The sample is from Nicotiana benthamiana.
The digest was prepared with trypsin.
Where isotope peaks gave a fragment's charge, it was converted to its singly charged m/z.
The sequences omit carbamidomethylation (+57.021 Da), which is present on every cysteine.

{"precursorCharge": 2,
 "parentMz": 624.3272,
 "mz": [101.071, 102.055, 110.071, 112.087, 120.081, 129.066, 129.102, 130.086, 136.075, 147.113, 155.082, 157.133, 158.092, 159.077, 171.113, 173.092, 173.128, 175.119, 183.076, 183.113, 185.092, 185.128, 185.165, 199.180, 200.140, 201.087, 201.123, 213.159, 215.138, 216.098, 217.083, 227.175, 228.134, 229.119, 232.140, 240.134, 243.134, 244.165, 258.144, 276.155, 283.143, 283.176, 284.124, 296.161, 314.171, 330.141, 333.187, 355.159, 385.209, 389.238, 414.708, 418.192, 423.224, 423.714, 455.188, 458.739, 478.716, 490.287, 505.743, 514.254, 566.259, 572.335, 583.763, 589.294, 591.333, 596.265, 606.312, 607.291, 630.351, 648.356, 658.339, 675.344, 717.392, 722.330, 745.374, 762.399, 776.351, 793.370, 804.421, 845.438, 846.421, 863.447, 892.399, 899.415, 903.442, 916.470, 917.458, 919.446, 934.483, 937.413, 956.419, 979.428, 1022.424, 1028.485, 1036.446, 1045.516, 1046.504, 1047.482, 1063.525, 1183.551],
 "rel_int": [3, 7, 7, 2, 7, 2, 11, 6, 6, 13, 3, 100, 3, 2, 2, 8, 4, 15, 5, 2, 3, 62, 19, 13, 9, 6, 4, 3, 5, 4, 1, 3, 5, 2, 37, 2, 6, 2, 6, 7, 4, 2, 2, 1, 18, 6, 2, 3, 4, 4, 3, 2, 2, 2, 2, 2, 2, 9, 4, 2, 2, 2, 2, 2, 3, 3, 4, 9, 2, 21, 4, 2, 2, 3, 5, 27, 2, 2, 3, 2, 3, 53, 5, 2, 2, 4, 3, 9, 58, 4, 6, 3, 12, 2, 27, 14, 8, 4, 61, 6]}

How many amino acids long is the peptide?
Peptide length = 12 residues.

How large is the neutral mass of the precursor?
Using (m/z − 1.00728) × 2, the mass is 1246.640 Da.

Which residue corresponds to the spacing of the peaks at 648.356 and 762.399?
Observed 114.043, residue mass 114.043, matched to asparagine (N).

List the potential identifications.
ALEATNGTTLEK - very high

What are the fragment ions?
* 147.11 = y1 +K
* 276.16 = y2 +E
* 389.24 = y3 +L
* 490.29 = y4 +T
* 591.33 = y5 +T
* 648.36 = y6 +G
* 762.40 = y7 +N
* 863.45 = y8 +T
* 934.48 = y9 +A
* 1063.53 = y10 +E
* 185.13 = b2 +AL
* 314.17 = b3 +E
* 385.21 = b4 +A
* 129.10 = y1-H2O
* 130.09 = y1-NH3
* 258.14 = y2-H2O
* 630.35 = y6-H2O
* 745.37 = y7-NH3
* 845.44 = y8-H2O
* 846.42 = y8-NH3
* 423.22 = y8-H2O++
* 423.71 = y8-NH3++
* 916.47 = y9-H2O
* 917.46 = y9-NH3
* 458.74 = y9-H2O++
* 1045.52 = y10-H2O
* 1046.50 = y10-NH3
* 296.16 = b3-H2O
* 157.13 = a2
* 155.08 = internal AT-H2O
* 159.08 = internal GT
* 173.09 = internal AT
* 183.08 = internal EA-H2O
* 201.09 = internal EA
* 215.14 = internal TL
* 216.10 = internal TN
* 243.13 = internal LE
* 102.06 = imm E

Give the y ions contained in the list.
y1, y2, y3, y4, y5, y6, y7, y8, y9 and y10.

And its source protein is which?
RNA-binding protein 5 isoform X1 (LOC104249568, A0A1U7YQR6, Nicotiana sylvestris), residues 500 to 511; number of other genes with the same peptide: 2.

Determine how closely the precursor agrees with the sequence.
From the calculated m/z, 624.3275, an error of -0.5 ppm follows.

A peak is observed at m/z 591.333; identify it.
You are looking at y5 at m/z 591.333, which corresponds to the last 5 residues (TTLEK), charge 1+.